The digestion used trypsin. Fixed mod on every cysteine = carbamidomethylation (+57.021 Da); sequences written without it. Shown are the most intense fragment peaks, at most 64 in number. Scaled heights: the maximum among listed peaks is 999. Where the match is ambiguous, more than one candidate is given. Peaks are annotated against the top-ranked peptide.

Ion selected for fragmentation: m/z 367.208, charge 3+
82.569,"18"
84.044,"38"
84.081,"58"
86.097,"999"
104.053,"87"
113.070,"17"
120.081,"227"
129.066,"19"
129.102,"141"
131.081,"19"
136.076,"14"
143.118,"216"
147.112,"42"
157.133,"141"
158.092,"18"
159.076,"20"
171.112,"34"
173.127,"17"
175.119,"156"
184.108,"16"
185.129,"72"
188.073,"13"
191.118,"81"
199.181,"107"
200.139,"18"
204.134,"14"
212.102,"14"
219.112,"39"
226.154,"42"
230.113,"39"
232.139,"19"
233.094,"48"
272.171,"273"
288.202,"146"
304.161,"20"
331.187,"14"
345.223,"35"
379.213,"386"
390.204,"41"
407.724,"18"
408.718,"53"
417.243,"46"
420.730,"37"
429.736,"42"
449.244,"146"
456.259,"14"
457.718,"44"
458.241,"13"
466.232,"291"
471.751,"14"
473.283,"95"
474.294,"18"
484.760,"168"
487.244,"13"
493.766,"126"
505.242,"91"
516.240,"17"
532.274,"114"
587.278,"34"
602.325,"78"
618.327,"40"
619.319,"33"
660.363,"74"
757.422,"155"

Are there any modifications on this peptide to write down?
No modifications to list.

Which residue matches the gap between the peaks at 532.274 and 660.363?
The observed gap, 128.089, agrees with the residue mass of lysine (K), 128.095.

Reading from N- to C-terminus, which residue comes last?
The residue is arginine (R).

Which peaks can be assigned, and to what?
m/z 86.10: Imm-L/I
m/z 379.21: y6^2
m/z 484.76: y9-H2O^2
m/z 175.12: y1
m/z 757.42: y6
m/z 449.24: y8-H2O^2
m/z 288.20: y2
m/z 157.13: a2
m/z 493.77: y9^2
m/z 532.27: y4
m/z 660.36: y5
m/z 185.13: b2
m/z 84.08: Imm-K-NH3
m/z 417.24: y3
m/z 226.15: int. PK
m/z 429.74: y7^2
m/z 230.11: int. AGT
m/z 84.04: Imm-E-H2O
m/z 420.73: y7-H2O^2
m/z 159.08: int. GT
m/z 131.08: int. GT-CO
m/z 129.07: int. AG
m/z 158.09: y1-NH3
m/z 212.10: int. AGT-H2O
m/z 458.24: y8^2

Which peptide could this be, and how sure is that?
IAGTPKDEIR
Assignment confidence: 0.99

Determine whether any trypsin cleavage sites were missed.
1, on the C-terminal side of K6.

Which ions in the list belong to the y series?
y1, y2, y3, y4, y5, y6, y7, y8 and y9.

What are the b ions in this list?
b2.